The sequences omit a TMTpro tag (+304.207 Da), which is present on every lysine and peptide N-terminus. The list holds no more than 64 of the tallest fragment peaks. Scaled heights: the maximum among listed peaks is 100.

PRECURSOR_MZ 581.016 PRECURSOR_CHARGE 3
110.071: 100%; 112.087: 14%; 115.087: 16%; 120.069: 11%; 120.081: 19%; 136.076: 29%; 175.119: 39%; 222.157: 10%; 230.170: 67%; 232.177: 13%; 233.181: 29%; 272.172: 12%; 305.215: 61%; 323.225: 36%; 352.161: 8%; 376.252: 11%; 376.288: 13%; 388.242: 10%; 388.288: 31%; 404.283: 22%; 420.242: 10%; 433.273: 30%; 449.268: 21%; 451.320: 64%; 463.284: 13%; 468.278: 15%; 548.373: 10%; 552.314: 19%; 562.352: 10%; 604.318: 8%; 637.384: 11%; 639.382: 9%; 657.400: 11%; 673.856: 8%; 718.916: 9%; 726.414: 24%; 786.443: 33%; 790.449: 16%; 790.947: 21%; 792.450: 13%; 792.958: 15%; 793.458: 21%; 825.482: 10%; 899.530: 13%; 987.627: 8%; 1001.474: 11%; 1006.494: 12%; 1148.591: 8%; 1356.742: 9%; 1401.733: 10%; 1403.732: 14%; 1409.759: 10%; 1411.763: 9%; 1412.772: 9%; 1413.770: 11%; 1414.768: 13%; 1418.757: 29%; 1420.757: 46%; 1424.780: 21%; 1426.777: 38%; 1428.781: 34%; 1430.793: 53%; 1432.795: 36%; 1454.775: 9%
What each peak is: {"y1": 451.32, "y3": 639.38, "y4": 726.41, "y5": 825.48, "b1": 404.28, "b3-NH3": 657.40, "b4-NH3": 786.44, "b5-NH3": 899.53, "a1": 376.29, "immonium R-NH3": 112.09, "tag ion": 305.22}
Peptide: VNREIVSGMK (high)
Modifications: only the fixed ones
Calculated monoisotopic mass: 1740.0213 Da
Share of listed intensity explained: 20%
Cleavages seen: 5 of 9
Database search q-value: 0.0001
From protein: Rho GDP-dissociation inhibitor 1 (ARHGDIA, P52565)
Residues: 118-127
Species: Homo sapiens

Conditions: organism=Homo sapiens. Recorded for this sample: strain: LNCaP; material: nuclear lysate. The proteins were cleaved with trypsin. Instrument = Orbitrap Exploris 480; fragmentation = HCD.